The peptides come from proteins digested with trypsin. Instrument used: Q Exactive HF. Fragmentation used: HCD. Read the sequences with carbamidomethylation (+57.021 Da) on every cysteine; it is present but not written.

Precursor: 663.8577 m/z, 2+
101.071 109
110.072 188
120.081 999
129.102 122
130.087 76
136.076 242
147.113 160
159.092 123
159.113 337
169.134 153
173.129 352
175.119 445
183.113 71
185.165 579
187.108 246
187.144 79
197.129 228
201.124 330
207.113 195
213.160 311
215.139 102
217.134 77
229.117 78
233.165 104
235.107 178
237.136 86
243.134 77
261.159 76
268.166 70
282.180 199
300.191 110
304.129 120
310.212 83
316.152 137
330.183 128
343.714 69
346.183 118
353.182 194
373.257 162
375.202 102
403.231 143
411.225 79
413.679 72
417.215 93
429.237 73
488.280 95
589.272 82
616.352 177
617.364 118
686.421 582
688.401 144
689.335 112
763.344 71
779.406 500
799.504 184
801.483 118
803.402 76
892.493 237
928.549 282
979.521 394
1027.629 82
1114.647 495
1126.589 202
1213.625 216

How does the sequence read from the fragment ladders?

Neutral precursor mass: 1325.701 Da, from m/z 663.8577 at charge 2+.

Here is the y series, read from the C-terminus and starting from water plus a proton (19.018):
y1 175.119: +156.101 = R
y3 373.257: +198.138 = maybe V + V
y4 488.280: +115.023 = D
y6 779.406: +291.126 = maybe Q + Y; order not shown
y7 892.493: +113.087 = L/I
y8 979.521: +87.028 = S
y9 1126.589: +147.068 = F
y10 1213.625: +87.036 = S
MH+ - last y ion: 113.08 = L/I

Putting the steps together: LSFSL[291.126]D[198.138]R. This is not a full sequence. Each L may be isoleucine.

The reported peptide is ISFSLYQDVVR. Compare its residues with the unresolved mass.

Gap 291.126 -> YQ (291.122)
Gap 198.138 -> VV (198.137)
The whole peptide comes to 1325.698 Da, against 1325.701 measured.

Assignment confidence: 99%
What each peak is: 101.071 (immonium Q); 120.081 (immonium F); 136.076 (immonium Y); 173.129 (a2); 175.119 (y1); 183.113 (b2-H2O); 201.124 (b2); 330.183 (b3-H2O); 373.257 (y3); 417.215 (b4-H2O); 488.280 (y4); 779.406 (y6); 892.493 (y7); 979.521 (y8); 1126.589 (y9); 1213.625 (y10)
Looks chimeric with: VHYENNSPFVIATIVER, 3+, precursor 663.35. Ions: 237.136 (b2); 403.231 (y3); 617.364 (y5); 688.401 (y6); 801.483 (y7)